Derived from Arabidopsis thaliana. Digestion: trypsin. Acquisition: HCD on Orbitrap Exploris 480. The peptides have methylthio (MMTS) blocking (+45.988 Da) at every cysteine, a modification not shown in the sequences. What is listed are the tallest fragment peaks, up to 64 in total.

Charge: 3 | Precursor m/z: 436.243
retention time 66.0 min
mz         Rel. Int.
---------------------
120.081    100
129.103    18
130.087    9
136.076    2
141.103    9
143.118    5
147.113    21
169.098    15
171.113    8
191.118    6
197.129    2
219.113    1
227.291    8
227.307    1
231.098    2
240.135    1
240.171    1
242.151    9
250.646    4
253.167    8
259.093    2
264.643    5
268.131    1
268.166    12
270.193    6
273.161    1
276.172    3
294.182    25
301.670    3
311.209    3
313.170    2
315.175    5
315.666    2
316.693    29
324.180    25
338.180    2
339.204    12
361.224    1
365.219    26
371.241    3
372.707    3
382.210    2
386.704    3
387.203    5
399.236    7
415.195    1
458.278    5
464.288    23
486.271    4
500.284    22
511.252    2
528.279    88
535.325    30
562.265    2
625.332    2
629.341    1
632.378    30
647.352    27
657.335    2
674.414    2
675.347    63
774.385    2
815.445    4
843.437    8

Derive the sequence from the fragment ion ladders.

The precursor ion at m/z 436.243 carries charge 3+, so its neutral mass is 1305.707 Da.

Here is the y series, read from the C-terminus and starting from water plus a proton (19.018):
y1 147.113: +128.095 = K
y2 294.182: +147.069 = F
y3 365.219: +71.037 = A
y4 464.288: +99.069 = V
y5 535.325: +71.037 = A
y6 632.378: +97.053 = P
Remaining mass between the last y ion and MH+: 674.34 = a gap that this step does not resolve

The b ladder begins at 1.007 (a proton) and is read from the N-terminus:
b2 270.193: +269.186 = maybe L/I + R; order not shown
b3 399.236: +129.043 = E
b4 528.279: +129.043 = E
b5 675.347: +147.068 = F
b7 843.437: +168.090 = maybe A + P; order not shown

Sequence with mass gaps: [gap 269.186]EEFPAVAFK.

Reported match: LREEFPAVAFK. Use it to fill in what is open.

269.186 = LR (calculated 269.185)
Peptide mass: 1305.708 Da (calculated).

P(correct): 0.99
Identified fragments:
120.081,immonium F
528.279,b4
675.347,b5
632.378,y6
535.325,y5
316.693,y6++
647.352,a5
365.219,y3
294.182,y2
464.288,y4
500.284,a4
147.113,y1
129.103,y1-H2O
169.098,int PA
268.166,y5++
339.204,int PAVA
130.087,y1-NH3
242.151,int AVA
141.103,int PA-CO
253.167,b2-NH3
171.113,int AV
843.437,b7
399.236,b3
270.193,b2
191.118,b3-H2O++
143.118,int AV-CO
264.643,b4++
815.445,a7
486.271,int PAVAF
276.172,y2-H2O
386.704,b6++
371.241,a3
657.335,b5-H2O
382.210,b3-NH3
338.180,b5++
511.252,b4-NH3
259.093,int EE
562.265,int REEF
231.098,int EE-CO
415.195,int REE
219.113,int AF